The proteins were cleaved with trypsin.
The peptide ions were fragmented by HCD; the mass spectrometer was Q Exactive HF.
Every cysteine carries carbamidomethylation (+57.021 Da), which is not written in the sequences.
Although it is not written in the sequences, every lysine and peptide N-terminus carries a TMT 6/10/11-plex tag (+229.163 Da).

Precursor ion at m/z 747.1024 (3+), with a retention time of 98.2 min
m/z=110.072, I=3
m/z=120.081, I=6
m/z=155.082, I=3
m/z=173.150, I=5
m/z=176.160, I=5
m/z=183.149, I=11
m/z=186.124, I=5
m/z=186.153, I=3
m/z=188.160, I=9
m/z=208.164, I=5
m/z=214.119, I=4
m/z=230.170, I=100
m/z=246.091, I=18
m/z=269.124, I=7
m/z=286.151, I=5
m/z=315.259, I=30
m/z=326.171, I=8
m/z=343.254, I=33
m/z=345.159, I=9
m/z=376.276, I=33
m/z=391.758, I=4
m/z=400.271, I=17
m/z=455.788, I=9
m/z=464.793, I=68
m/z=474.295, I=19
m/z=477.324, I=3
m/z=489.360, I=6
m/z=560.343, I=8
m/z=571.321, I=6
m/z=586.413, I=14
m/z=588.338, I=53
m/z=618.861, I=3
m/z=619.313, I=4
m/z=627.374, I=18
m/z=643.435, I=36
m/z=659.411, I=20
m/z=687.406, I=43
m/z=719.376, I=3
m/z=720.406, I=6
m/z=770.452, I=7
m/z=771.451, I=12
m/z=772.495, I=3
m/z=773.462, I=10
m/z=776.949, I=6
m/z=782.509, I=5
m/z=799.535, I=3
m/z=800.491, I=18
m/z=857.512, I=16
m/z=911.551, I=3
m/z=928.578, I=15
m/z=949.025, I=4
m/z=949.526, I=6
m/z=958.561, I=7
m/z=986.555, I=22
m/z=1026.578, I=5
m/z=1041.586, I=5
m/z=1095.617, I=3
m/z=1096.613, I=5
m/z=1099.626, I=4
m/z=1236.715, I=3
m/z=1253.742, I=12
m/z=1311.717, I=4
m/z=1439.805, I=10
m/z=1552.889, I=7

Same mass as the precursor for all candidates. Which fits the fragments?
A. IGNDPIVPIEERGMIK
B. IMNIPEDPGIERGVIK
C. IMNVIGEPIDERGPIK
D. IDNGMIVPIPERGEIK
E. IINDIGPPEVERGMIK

IMNVIGEPIDERGPIK, listed as C. The counts of b and y ions that match are 5 for A, 6 for B, 23 for C, 4 for D and 4 for E.

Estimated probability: 0.99
Fragment assignments:
376.28	y1
489.36	y2
586.41	y3
643.44	y4
799.54	y5
400.27	y5++
928.58	y6
464.79	y6++
1253.74	y9
627.37	y9++
1439.81	y11
720.41	y11++
1552.89	y12
776.95	y12++
949.03	y15++
343.25	b1
474.30	b2
588.34	b3
687.41	b4
800.49	b5
857.51	b6
986.56	b7
1311.72	b10
782.51	y5-NH3
391.76	y5-NH3++
911.55	y6-NH3
455.79	y6-H2O++
1026.58	y7-NH3
1236.72	y9-NH3
618.86	y9-NH3++
315.26	a1
560.34	a3
659.41	a4
772.50	a5
958.56	a7
155.08	GP internal
186.12	NV-CO internal
214.12	NV internal
246.09	MN internal
286.15	ER internal
326.17	PID internal
345.16	MNV internal
230.17	whole tag
949.53	y15++ M+1